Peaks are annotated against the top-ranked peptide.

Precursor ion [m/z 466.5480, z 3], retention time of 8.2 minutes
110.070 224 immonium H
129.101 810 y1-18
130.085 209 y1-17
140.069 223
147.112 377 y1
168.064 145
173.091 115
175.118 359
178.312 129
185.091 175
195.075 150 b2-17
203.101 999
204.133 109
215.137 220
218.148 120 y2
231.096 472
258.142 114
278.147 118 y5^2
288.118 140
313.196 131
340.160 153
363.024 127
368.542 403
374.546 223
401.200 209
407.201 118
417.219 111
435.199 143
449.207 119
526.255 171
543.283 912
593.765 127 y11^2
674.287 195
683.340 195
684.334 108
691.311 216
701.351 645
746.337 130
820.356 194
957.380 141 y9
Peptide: NPTKDGDDAHEAK, probable
Mods: none | Molecular formula: C56H88N18O24 | Backbone bonds with an ion: 5 of 12 | Neutral mass: 1396.622 Da | Order not fixed by the main ion series: N1-P2, T3-K4, D5-D8, A9-E11

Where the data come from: In terms of species, the sample is from Homo sapiens. Recorded for this sample: strain: HEK293T; material: cells; genotype: overexpression of Flag-tagged Amuc_2172; treatment: bait: Flag-Amuc_2172; extract: anti-Flag immunoprecipitation. The peptides result from digestion with trypsin. MS2 spectra: HCD, acquired on Orbitrap Fusion Lumos.